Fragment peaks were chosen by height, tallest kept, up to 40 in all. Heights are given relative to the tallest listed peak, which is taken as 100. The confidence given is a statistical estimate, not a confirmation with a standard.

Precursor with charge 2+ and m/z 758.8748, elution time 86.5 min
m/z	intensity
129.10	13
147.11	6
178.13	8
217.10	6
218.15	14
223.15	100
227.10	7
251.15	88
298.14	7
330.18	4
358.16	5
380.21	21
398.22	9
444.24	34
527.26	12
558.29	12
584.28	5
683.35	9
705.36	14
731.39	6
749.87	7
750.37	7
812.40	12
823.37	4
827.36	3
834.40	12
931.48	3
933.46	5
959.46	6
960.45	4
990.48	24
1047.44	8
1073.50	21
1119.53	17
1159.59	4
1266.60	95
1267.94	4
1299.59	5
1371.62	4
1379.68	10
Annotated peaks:
y1 +K	147.11
y2 +A	218.15
y4 +PE	444.24
y5 +N	558.29
y6 +F	705.36
y7 +E	834.40
y8 +V	933.46
y9 +G	990.48
y10 +E	1119.53
y11 +F	1266.60
y12 +I	1379.68
b2 +HI	251.15
b3 +F	398.22
b4 +E	527.26
b5 +G	584.28
b6 +V	683.35
b7 +E	812.40
b8 +F	959.46
b9 +N	1073.50
b11 +PE	1299.59
y1-H2O	129.10
b3-H2O	380.21
a2	223.15
precursor-H2O++	749.87
int PE	227.10
int PEA	298.14
precursor-H2O++ iso1	750.37
Match: HIFEGVEFNPEAK (very strong, 99%)
Calculated monoisotopic mass: 1515.7358 Da; Residues the ladder does not order: P10-E11

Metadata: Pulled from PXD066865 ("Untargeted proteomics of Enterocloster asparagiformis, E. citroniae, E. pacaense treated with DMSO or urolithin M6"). Study of urolithin metabolism by gut Enterocloster species. Cultures of E. asparagiformis, E. citroniae and E. pacaense were treated with urolithin M6 or DMSO vehicle, and untargeted proteomics was used to find proteins induced by the urolithin, leading to a 10-hydroxy urolithin dehydroxylase operon (uxd). Anaerobic cultures treated 4 h with 50 µM urolithin M6 or DMSO; cells pelleted, PBS-washed, sonicated in Tris/NaCl lysis buffer with protease inhibitors; soluble proteins analysed by untargeted LC-MS/MS on an Orbitrap Fusion. Experimental condition: material: cell lysate; treatment: vehicle (DMSO); time: 4 h. Proteins were digested with trypsin. Mass spectrometer: Orbitrap Fusion.